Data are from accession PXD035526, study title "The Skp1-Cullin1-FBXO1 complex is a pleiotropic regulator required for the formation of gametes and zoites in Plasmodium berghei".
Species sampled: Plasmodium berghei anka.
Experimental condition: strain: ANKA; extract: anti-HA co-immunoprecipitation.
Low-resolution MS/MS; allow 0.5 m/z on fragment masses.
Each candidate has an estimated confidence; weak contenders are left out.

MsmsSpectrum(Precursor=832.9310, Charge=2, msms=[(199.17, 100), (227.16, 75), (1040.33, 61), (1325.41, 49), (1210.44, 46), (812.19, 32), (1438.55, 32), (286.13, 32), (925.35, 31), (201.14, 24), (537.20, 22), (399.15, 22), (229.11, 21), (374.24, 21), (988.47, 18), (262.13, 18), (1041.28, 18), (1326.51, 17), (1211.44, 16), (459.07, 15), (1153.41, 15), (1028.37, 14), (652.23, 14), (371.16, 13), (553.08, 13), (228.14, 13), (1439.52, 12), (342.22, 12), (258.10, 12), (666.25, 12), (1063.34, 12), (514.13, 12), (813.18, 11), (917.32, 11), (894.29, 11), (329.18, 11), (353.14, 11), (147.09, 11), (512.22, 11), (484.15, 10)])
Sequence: ILLDGIDIC(+57.02)DYNLK
Confidence: confident, 99%
Modified residues: carbamidomethylation on C9
Chemical formula: C74H121N17O24S
Calculated mass: 1663.8491 Da
Bonds covered: 11 of 13
Order not shown by the fragments: N12-L13
Peak identities: 147.09 -> y1 | 199.17 -> a2 | 227.16 -> b2 | 374.24 -> y3 | 484.15 -> a5 | 512.22 -> b5 | 537.20 -> y4 | 652.23 -> y5 | 812.19 -> y6 | 813.18 -> y6 isotope | 925.35 -> y7 | 1040.33 -> y8 | 1041.28 -> y8 isotope | 1153.41 -> y9 | 1210.44 -> y10 | 1211.44 -> y10 isotope | 1325.41 -> y11 | 1326.51 -> y11 isotope | 1438.55 -> y12 | 1439.52 -> y12 isotope